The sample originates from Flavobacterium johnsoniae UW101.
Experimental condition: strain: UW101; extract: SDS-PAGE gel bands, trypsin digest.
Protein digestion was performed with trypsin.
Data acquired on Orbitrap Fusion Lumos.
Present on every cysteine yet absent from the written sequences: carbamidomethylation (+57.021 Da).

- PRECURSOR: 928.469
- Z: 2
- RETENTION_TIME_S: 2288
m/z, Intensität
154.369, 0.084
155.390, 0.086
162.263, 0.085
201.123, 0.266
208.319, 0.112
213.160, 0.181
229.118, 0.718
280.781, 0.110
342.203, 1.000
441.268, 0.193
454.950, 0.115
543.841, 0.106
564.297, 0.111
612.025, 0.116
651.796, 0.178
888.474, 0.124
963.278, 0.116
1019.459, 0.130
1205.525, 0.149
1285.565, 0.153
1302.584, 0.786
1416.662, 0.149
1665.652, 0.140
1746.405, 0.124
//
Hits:
1. VELVLPWTDNTHNW(kyn)K | speculative
2. VEIVLPWTDNTHNW(kyn)K | speculative
Peak labels, taking the likeliest candidate: 1019.46 y8, 1205.53 y9, 1302.58 y10, 651.80 y10^2, 229.12 b2, 342.20 b3, 441.27 b4, 1285.57 y10-17, 201.12 a2, 213.16 int LV